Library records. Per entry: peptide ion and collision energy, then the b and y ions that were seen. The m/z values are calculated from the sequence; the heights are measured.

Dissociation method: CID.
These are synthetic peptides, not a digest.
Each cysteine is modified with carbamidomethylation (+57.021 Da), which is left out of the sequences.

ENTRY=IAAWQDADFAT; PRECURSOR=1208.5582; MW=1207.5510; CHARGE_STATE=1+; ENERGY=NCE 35
"mz","I(rel) %","label"
"570.3035","3","b5"
"685.3304","6","b6"
"756.3675","7","b7"
"767.3206","5","y7"
"871.3945","20","b8"
"953.4000","9","y8"
"1018.4629","51","b9"
"1024.4370","4","y9"
"1089.5000","100","b10"
"1095.4741","1","y10"
END

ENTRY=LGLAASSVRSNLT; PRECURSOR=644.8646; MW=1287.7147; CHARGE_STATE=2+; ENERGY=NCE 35
"mz","I(rel) %","label"
"233.1496","2","y2"
"284.1969","3","b3"
"355.2340","5","b4"
"426.2711","11","b5"
"428.2560","2","b9 2+"
"434.2245","3","y4"
"471.7720","1","b10 2+"
"503.2698","1","y10 2+"
"513.3031","5","b6"
"528.7935","31","b11 2+"
"559.8118","7","y11 2+"
"585.3355","100","b12 2+"
"588.3226","5","y12 2+"
"590.3256","14","y5"
"600.3351","7","b7"
"689.3940","11","y6"
"699.4036","7","b8"
"776.4261","20","y7"
"855.5047","9","b9"
"863.4581","32","y8"
"934.4952","17","y9"
"942.5367","2","b10"
"1005.5323","8","y10"
"1056.5796","10","b11"
"1169.6637","4","b12"
END

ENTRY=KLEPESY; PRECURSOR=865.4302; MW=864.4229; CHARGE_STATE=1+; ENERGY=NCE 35
"mz","I(rel) %","label"
"269.1132","4","y2"
"371.2289","30","b3"
"398.1558","3","y3"
"468.2816","4","b4"
"495.2086","100","y4"
"597.3243","22","b5"
"624.2512","10","y5"
"684.3563","34","b6"
"737.3352","3","y6"
END

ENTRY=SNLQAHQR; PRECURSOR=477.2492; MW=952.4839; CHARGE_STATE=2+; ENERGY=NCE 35
"mz","I(rel) %","label"
"175.1190","14","y1"
"202.0822","59","b2"
"303.1775","55","y2"
"315.1663","30","b3"
"320.1697","5","y5 2+"
"376.7117","98","y6 2+"
"390.1934","2","b7 2+"
"433.7332","21","y7 2+"
"440.2365","80","y3"
"443.2249","12","b4"
"511.2736","100","y4"
"514.2620","11","b5"
"639.3322","96","y5"
"651.3209","34","b6"
"752.4162","32","y6"
"779.3795","18","b7"
END

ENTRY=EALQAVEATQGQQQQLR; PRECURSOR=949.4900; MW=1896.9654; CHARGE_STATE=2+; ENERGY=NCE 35
"mz","I(rel) %","label"
"288.2030","8","y2"
"416.2616","17","y3"
"442.2296","3","b4"
"513.2667","6","b5"
"544.3202","34","y4"
"612.3351","19","b6"
"672.3787","33","y5"
"728.8788","3","y13 2+"
"741.3777","16","b7"
"792.9081","11","y14 2+"
"800.4373","16","y6"
"812.4149","23","b8"
"849.4501","11","y15 2+"
"857.4588","100","y7"
"913.4625","20","b9"
"985.5174","34","y8"
"1041.5211","28","b10"
"1086.5651","49","y9"
"1098.5426","11","b11"
"1157.6022","40","y10"
"1226.6012","17","b12"
"1286.6448","54","y11"
"1354.6598","20","b13"
"1385.7131","13","y12"
"1456.7502","9","y13"
"1482.7183","11","b14"
"1610.7769","11","b15"
"1723.8610","10","b16"
END

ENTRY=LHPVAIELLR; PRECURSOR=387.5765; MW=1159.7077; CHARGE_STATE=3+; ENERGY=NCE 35
"mz","I(rel) %","label"
"174.6051","1","b3 2+"
"175.1190","73","y1"
"201.1472","15","y3 2+"
"224.1394","1","b4 2+"
"251.1503","4","b2"
"259.6579","5","b5 2+"
"265.6685","21","y4 2+"
"288.2030","43","y2"
"316.2000","92","b6 2+"
"322.2105","49","y5 2+"
"348.2030","3","b3"
"357.7291","6","y6 2+"
"380.7213","54","b7 2+"
"401.2871","81","y3"
"437.2633","56","b8 2+"
"447.2714","5","b4"
"455.7896","13","y8 2+"
"493.8053","10","b9 2+"
"518.3085","79","b5"
"524.3191","11","y9 2+"
"530.3297","100","y4"
"631.3926","29","b6"
"643.4138","6","y5"
"760.4352","12","b7"
END

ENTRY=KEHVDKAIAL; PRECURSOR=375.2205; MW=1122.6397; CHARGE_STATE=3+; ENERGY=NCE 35
"mz","I(rel) %","label"
"132.1019","2","y1"
"316.2231","2","y3"
"365.2289","1","y7 2+"
"369.2007","100","b6 2+"
"395.2037","1","b3"
"461.2613","1","b8 2+"
"496.7798","7","b9 2+"
"498.2797","7","y9 2+"
END